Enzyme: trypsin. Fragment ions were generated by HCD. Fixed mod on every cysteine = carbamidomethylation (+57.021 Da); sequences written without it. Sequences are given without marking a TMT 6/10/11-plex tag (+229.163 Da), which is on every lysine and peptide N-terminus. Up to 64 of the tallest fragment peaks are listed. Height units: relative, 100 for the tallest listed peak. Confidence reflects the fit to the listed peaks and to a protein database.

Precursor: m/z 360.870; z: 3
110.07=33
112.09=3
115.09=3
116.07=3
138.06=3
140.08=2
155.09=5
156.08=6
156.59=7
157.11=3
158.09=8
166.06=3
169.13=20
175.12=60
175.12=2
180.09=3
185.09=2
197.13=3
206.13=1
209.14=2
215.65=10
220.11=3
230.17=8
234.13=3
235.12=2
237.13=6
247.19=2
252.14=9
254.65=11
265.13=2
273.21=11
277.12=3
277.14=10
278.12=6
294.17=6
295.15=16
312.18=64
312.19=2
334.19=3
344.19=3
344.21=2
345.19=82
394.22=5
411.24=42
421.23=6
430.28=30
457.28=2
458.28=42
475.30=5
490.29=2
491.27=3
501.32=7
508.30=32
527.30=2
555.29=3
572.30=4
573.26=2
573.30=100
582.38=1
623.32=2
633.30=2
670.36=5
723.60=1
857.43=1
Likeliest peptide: DIDPVHR 0.99
Theoretical neutral mass: 1079.5926 Da
Explained intensity: 82%
Bond coverage: 6 of 6
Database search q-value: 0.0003
Neutral mass: 1079.588 Da
Residues whose order the peaks leave open: none
Peak identities: 110.07 is immonium H; 112.09 is immonium R-NH3; 156.59 is y2++; 157.11 is y1-H2O; 158.09 is y1-NH3; 169.13 is int(PV-CO); 175.12 is y1; 197.13 is int(PV); 206.13 is y3++; 209.14 is int(VH-CO); 230.17 is intact tag; 237.13 is int(VH); 254.65 is y4++; 294.17 is y2-H2O; 295.15 is y2-NH3; 312.18 is y2; 334.19 is int(PVH); 345.19 is b1; 394.22 is y3-NH3; 411.24 is y3; 430.28 is a2; 458.28 is b2; 490.29 is y4-H2O; 491.27 is y4-NH3; 508.30 is y4; 555.29 is b3-H2O; 573.30 is b3; 623.32 is y5; 670.36 is b4